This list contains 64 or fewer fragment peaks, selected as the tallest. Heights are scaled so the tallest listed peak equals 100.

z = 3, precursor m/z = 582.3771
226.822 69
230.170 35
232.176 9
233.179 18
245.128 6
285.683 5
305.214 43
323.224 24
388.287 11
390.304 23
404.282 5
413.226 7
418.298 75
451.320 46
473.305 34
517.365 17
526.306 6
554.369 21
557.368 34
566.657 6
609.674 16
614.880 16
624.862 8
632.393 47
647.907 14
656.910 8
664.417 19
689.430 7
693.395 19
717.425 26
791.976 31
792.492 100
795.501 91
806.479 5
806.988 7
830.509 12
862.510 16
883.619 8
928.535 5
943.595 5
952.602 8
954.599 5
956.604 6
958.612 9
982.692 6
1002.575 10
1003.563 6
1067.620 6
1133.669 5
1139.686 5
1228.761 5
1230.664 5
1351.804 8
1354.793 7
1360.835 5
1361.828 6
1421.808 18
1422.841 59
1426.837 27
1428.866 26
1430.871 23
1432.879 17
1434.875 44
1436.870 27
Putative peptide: [TMTpro]-LVDMVK[TMTpro]K[TMTpro]
Chance of being right: 99%
Mass error: -0.4 ppm
Protein: Oligoribonuclease (Bd1346, Q6MNB4)
Species: Bdellovibrio bacteriovorus
Measured neutral mass: 1744.109 Da
Order not shown by the fragments: none
Fragment assignments: b1 at 418.298 | b3 at 632.393 | y1 at 451.320 | tag ion at 305.214 | y4(2+) at 557.368 | a1 at 390.304 | y6(2+) at 664.417 | b2 at 517.365 | b5 at 862.510 | y5(2+) at 614.880 | b6(2+) at 647.907 | y2 at 883.619 | y3 at 982.692 | y5 at 1228.761

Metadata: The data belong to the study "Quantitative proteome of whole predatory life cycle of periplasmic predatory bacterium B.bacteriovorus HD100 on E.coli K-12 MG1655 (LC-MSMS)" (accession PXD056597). Taxon: Bdellovibrio bacteriovorus HD100. Sample conditions: strain: HD100 and K-12 MG1655; material: cell pellet; genotype: wild type; medium: Ca/HEPES buffer. The proteins had been digested by trypsin. MS instrument: Orbitrap Fusion Lumos.